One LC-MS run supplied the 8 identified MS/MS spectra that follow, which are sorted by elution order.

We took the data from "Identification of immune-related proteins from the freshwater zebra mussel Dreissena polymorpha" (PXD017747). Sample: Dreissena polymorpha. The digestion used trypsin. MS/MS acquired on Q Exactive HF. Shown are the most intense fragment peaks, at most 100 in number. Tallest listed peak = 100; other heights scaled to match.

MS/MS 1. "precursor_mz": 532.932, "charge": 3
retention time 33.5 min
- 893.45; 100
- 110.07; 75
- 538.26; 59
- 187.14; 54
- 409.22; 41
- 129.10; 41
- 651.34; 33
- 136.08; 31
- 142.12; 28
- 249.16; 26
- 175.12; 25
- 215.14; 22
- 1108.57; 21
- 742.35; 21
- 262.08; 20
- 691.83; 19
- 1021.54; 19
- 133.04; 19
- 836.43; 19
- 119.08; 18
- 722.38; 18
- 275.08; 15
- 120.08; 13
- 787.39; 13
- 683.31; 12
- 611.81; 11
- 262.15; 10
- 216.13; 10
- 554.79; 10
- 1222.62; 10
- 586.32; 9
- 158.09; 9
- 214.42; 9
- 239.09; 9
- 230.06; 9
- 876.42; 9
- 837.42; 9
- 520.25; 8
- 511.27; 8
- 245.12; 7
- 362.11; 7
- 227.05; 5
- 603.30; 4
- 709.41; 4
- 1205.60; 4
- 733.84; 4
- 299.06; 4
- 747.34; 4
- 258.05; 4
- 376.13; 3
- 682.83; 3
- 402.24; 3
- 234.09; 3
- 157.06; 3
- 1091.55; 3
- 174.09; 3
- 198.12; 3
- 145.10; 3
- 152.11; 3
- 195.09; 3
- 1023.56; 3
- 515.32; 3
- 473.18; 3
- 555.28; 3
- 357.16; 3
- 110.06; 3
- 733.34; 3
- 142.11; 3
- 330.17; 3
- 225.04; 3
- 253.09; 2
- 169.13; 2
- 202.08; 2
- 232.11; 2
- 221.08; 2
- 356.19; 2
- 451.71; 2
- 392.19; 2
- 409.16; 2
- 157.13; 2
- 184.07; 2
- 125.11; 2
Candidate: ITC(+57.02)NSKGNALEFSR (confident, 99%)
Chemical formula: C66H109N21O23S
Order not shown by the fragments: none
Explained peaks: 175.12 y1+, 262.15 y2+, 409.22 y3+, 538.26 y4+, 651.34 y5+, 722.38 y6+, 836.43 y7+, 893.45 y8+, 1021.54 y9+, 511.27 y9++, 1108.57 y10+, 554.79 y10++, 1222.62 y11+, 611.81 y11++, 691.83 y12++, 742.35 y13++, 215.14 b2+, 158.09 y1-NH3+, 245.12 y2-NH3+, 392.19 y3-NH3+, 520.25 y4-H2O+, 876.42 y8-NH3+, 1091.55 y10-NH3+, 1205.60 y11-NH3+, 603.30 y11-NH3++, 682.83 y12-H2O++, 683.31 y12-NH3++, 733.34 y13-H2O++, 733.84 y13-NH3++, 357.16 b3-H2O+, 187.14 a2+, 174.09 internal NS-CO, 184.07 internal NS-H2O, 198.12 internal SK-H2O, 202.08 internal NS, 216.13 internal SK, 234.09 internal TC(+57.02)-CO, 262.08 internal TC(+57.02), 275.08 internal C(+57.02)N, 330.17 internal NSK, 362.11 internal C(+57.02)NS, 376.13 internal TC(+57.02)N, 120.08 Imm-F, 133.04 Imm-C(cam)

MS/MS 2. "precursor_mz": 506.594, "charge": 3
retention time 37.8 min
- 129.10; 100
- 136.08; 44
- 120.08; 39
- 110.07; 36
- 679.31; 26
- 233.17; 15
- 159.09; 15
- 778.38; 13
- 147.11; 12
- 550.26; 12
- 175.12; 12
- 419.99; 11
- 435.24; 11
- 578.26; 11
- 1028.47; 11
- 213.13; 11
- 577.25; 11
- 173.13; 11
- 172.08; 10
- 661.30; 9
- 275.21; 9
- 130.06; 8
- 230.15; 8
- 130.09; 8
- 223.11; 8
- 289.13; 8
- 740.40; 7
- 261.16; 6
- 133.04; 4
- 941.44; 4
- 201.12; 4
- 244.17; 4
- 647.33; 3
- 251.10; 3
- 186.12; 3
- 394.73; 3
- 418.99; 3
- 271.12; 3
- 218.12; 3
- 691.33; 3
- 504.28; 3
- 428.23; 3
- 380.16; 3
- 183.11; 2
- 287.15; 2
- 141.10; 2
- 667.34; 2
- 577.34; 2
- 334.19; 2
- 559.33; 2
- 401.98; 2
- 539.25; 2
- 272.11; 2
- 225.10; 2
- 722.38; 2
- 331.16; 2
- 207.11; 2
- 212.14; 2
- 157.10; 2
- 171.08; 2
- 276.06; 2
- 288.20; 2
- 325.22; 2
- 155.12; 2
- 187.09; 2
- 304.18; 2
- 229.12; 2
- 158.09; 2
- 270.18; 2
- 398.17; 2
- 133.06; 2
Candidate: TKLFSYVEDC(+57.02)KK (confident, 99%)
Chemical formula: C68H108N16O21S
Order not shown by the fragments: T1-K2, L3-F4
Explained peaks: 147.11 y1+, 275.21 y2+, 435.24 y3+, 218.12 y3++, 550.26 y4+, 679.31 y5+, 778.38 y6+, 941.44 y7+, 1028.47 y8+, 230.15 b2+, 740.40 b6+, 129.10 y1-H2O+, 130.09 y1-NH3+, 661.30 y5-H2O+, 331.16 y5-H2O++, 212.14 b2-H2O+, 325.22 b3-H2O+, 559.33 b5-H2O+, 722.38 b6-H2O+, 201.12 internal VE-CO, 223.11 internal SY-CO, 229.12 internal VE, 233.17 internal LF-CO, 251.10 internal SY, 261.16 internal LF, 276.06 internal DC(+57.02), 289.13 internal C(+57.02)K, 380.16 internal FSY-H2O, 398.17 internal FSY, 120.08 Imm-F, 133.04 Imm-C(cam), 136.08 Imm-Y

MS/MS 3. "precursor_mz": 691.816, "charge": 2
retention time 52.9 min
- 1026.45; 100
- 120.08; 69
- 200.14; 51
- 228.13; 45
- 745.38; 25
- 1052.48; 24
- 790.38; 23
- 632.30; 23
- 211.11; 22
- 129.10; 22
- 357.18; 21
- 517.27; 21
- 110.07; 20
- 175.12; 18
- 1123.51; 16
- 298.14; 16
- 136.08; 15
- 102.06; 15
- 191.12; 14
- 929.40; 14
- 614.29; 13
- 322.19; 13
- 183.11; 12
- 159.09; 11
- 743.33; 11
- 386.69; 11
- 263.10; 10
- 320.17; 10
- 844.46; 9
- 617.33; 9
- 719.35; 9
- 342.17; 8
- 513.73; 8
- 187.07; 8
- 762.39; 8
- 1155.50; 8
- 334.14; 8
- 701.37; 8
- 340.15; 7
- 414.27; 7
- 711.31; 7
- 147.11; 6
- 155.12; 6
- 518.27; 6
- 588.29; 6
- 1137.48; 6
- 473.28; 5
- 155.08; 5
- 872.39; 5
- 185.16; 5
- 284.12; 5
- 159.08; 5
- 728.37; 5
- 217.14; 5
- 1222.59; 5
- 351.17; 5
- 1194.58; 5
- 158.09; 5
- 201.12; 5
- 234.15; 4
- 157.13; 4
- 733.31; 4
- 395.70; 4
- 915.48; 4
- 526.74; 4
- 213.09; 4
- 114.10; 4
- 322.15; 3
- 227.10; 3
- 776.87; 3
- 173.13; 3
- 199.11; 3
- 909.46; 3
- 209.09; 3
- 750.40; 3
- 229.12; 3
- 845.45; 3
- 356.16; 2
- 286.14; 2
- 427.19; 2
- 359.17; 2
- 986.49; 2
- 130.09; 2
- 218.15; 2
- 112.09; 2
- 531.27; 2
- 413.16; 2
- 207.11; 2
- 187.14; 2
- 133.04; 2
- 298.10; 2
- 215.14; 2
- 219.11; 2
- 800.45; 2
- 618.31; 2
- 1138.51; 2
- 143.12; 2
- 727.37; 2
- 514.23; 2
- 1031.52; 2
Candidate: NLEPGEEYEFR (confident, 99%)
Chemical formula: C61H87N15O22
Order not shown by the fragments: N1-L2, Y8-E9
Explained peaks: 175.12 y1+, 322.19 y2+, 614.29 y4+, 743.33 y5+, 872.39 y6+, 929.40 y7+, 1026.45 y8+, 513.73 y8++, 1155.50 y9+, 228.13 b2+, 357.18 b3+, 158.09 y1-NH3+, 1137.48 y9-H2O+, 211.11 b2-NH3+, 340.15 b3-NH3+, 200.14 a2+, 155.08 internal PG, 159.08 internal GE-CO, 187.07 internal GE, 199.11 internal EP-CO, 209.09 internal EP-H2O, 227.10 internal EP, 284.12 internal EPG, 413.16 internal EPGE, 102.06 Imm-E, 112.09 Imm-R-NH3, 120.08 Imm-F, 136.08 Imm-Y

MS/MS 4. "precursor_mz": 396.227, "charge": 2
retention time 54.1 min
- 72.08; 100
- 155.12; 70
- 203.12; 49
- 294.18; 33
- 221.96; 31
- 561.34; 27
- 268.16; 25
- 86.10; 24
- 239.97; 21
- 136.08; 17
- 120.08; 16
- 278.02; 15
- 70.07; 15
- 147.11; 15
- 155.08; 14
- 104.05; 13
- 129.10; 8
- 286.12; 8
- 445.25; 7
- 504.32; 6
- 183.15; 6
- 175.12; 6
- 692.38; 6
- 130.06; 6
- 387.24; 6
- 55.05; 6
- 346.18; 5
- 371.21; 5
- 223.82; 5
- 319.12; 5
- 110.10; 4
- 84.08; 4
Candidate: VMGPLFK (confident, 99%)
Chemical formula: C38H62N8O8S
Order not shown by the fragments: P4-L5
Explained peaks: 147.11 y1+, 294.18 y2+, 504.32 y4+, 561.34 y5+, 692.38 y6+, 129.10 y1-H2O+, 203.12 a2+, 155.08 internal GP, 268.16 internal GPL, 286.12 internal MGP, 70.07 Imm-P, 72.08 Imm-V, 84.08 Imm-K-NH3, 86.10 Imm-L/I, 104.05 Imm-M, 120.08 Imm-F

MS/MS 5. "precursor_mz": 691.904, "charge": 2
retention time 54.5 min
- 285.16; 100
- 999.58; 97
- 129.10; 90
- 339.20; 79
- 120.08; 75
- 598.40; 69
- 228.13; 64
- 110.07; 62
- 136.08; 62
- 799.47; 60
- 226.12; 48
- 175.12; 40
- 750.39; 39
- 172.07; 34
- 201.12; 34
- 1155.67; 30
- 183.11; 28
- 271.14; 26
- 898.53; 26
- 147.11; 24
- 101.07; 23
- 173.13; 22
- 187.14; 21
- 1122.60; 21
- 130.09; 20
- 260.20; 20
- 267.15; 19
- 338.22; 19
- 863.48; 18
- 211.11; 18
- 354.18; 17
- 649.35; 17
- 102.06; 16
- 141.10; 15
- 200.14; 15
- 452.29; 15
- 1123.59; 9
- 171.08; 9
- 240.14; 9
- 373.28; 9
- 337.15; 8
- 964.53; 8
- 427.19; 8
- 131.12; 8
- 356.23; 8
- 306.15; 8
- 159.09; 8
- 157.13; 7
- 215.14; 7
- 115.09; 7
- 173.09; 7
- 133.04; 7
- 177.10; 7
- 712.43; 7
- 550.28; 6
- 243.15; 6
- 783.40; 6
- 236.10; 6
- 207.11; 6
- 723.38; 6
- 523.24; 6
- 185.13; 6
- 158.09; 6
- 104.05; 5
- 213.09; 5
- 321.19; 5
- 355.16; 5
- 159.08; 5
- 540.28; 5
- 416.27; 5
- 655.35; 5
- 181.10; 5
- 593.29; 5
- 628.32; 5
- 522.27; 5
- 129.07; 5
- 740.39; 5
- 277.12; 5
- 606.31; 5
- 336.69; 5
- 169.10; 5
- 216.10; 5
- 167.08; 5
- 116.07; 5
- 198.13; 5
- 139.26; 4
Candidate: INGVTVSNPQILK (confident, 99%)
Chemical formula: C61H107N17O19
Order not shown by the fragments: I1-N2, P9-Q10
Explained peaks: 147.11 y1+, 260.20 y2+, 373.28 y3+, 598.40 y5+, 712.43 y6+, 799.47 y7+, 898.53 y8+, 999.58 y9+, 1155.67 y11+, 228.13 b2+, 285.16 b3+, 129.10 y1-H2O+, 130.09 y1-NH3+, 211.11 b2-NH3+, 267.15 b3-H2O+, 200.14 a2+, 271.14 internal NGV, 339.20 internal PQI, 427.19 internal SNPQ, 452.29 internal PQIL, 101.07 Imm-Q

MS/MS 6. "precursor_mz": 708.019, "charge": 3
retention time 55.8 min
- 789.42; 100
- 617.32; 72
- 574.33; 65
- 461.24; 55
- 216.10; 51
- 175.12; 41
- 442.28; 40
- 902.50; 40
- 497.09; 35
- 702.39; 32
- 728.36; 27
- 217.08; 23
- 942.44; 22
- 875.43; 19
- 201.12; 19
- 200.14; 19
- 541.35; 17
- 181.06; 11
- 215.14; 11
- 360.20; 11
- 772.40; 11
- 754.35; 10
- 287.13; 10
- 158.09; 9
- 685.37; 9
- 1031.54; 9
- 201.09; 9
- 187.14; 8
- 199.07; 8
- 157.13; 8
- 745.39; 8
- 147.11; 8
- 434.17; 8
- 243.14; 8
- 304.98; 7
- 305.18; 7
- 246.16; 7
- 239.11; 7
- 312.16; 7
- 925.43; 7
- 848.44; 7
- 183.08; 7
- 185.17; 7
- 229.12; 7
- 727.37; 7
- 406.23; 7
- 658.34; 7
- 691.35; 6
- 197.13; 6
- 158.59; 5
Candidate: SQAM(+15.99)KIEAESELSQLTNAR (confident, 99%)
Chemical formula: C86H148N26O34S
Order not shown by the fragments: S1-Q2, K5-A8, E9-S10
Explained peaks: 175.12 y1+, 246.16 y2+, 360.20 y3+, 461.24 y4+, 574.33 y5+, 702.39 y6+, 789.42 y7+, 902.50 y8+, 1031.54 y9+, 216.10 b2+, 287.13 b3+, 434.17 b4+, 875.43 b8+, 158.09 y1-NH3+, 685.37 y6-NH3+, 772.40 y7-NH3+, 199.07 b2-NH3+, 183.08 internal EA-H2O, 187.14 internal LT-CO, 197.13 internal LT-H2O, 201.09 internal EA, 201.12 internal LS, 215.14 internal LT, 217.08 internal ES, 243.14 internal IE

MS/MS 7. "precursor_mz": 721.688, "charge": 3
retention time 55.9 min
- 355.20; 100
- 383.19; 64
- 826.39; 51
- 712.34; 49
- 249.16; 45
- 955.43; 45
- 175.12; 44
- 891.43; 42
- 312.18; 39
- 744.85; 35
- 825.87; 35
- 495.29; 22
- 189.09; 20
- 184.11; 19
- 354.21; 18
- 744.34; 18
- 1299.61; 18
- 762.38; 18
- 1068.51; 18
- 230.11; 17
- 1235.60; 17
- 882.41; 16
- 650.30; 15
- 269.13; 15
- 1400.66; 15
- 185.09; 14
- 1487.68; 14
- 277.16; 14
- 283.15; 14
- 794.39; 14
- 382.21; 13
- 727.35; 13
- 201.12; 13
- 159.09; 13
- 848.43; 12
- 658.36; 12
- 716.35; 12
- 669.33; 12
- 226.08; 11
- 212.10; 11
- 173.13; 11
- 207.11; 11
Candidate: QTGILYSTGSSLEDM(+15.99)NRFK (probable, 90%)
Chemical formula: C92H147N25O33S
Order not shown by the fragments: Q1-T2, G3-I4, G9-S11, D14-K19
Explained peaks: 826.39 y6+, 955.43 y7+, 1068.51 y8+, 1299.61 y11+, 650.30 y11++, 1400.66 y12+, 1487.68 y13+, 744.34 y13++, 825.87 y14++, 882.41 y15++, 230.11 b2+, 277.16 y2-NH3+, 762.38 y6-CH4SO+, 891.43 y7-CH4SO+, 1235.60 y11-CH4SO+, 712.34 y13-CH4SO++, 212.10 b2-H2O+, 269.13 b3-H2O+, 382.21 b4-H2O+, 383.19 b4-NH3+, 495.29 b5-H2O+, 658.36 b6-H2O+, 173.13 internal SL-CO, 189.09 internal ST, 201.12 internal SL

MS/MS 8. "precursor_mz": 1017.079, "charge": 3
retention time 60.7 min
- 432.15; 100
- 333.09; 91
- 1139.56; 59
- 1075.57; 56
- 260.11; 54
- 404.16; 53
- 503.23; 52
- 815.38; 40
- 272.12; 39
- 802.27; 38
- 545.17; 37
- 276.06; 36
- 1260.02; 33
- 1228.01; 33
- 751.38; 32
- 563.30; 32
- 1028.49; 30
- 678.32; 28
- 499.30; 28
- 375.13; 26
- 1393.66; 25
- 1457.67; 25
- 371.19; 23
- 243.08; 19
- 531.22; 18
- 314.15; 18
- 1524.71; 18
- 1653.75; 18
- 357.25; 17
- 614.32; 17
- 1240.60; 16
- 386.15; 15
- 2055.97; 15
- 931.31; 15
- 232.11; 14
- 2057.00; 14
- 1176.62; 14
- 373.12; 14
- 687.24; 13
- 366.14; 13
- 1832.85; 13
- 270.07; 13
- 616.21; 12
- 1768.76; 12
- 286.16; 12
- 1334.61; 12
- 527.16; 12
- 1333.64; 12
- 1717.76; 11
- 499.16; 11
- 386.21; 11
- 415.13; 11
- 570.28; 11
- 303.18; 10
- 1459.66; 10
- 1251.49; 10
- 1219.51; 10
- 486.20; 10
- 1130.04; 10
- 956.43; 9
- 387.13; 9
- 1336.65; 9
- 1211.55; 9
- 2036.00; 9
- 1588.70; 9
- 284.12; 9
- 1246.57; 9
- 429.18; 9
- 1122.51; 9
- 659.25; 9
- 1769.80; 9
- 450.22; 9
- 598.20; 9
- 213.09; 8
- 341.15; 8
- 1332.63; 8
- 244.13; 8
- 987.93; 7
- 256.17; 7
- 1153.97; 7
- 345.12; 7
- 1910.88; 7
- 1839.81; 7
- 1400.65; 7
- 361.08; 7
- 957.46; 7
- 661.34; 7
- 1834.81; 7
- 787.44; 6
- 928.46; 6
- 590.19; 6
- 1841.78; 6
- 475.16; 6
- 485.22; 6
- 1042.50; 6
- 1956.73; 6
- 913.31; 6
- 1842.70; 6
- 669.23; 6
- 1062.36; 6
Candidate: VC(+57.02)DGVPDC(+57.02)GDAADEMGC(+57.02)TPNIHDLM(+15.99)QR (confident, 99%)
Chemical formula: C119H189N37O47S5
Order not shown by the fragments: V1-C2, P6-D7, C8-D10, A11-D13, Q26-R27
Explained peaks: 303.18 y2+, 450.22 y3+, 563.30 y4+, 678.32 y5+, 815.38 y6+, 928.46 y7+, 1042.50 y8+, 1139.56 y9+, 570.28 y9++, 1240.60 y10+, 1400.65 y11+, 1457.67 y12+, 1588.70 y13+, 1717.76 y14+, 987.93 y17++, 1153.97 y20++, 1260.02 y22++, 260.11 b2+, 375.13 b3+, 432.15 b4+, 531.22 b5+, 386.21 y3-CH4SO+, 499.30 y4-CH4SO+, 614.32 y5-CH4SO+, 751.38 y6-CH4SO+, 1075.57 y9-CH4SO+, 1176.62 y10-CH4SO+, 1393.66 y12-CH4SO+, 1524.71 y13-CH4SO+, 1653.75 y14-CH4SO+, 1839.81 y16-CH4SO+, 1228.01 y22-CH4SO++, 1251.49 y22-NH3++, 232.11 a2+, 404.16 a4+, 503.23 a5+, 272.12 internal DGV, 333.09 internal C(+57.02)DG, 373.12 internal PDC(+57.02), 545.17 internal PDC(+57.02)GD, 616.21 internal PDC(+57.02)GDA